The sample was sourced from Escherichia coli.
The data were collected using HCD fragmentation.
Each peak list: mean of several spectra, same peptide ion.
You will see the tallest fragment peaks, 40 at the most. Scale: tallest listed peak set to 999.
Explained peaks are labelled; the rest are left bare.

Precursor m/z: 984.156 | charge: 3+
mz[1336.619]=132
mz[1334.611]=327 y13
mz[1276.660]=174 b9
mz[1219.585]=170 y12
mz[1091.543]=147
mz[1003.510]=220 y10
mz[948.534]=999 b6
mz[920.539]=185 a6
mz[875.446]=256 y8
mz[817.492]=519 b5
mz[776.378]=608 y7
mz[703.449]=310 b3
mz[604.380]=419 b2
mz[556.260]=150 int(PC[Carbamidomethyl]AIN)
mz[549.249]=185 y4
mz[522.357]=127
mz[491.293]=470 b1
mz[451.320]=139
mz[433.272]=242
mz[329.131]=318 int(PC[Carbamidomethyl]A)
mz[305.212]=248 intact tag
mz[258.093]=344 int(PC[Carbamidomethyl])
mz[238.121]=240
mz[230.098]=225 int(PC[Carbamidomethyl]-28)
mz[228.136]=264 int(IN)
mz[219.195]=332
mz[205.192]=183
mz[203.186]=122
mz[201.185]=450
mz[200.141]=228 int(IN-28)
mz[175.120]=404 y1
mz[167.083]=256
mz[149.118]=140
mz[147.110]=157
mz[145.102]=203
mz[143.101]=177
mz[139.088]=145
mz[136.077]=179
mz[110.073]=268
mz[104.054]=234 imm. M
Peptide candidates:
#1 [iTRAQ8plex]-WIVGGMPC[Carbamidomethyl]AINIDESGAVGAVNMER, 0.99
Mods: an iTRAQ 8-plex tag on the N-terminus and carbamidomethylation on C8
Bonds covered: 13 of 24
From protein: Hydrogenase-1 large chain (hyaB, P0ACD8)
Residues: 232-256
Protein's organism: Escherichia coli
Residues the ladder does not order: P7-A9, I10-I12, E14-S15, G16-A17, G19-V21, N22-E24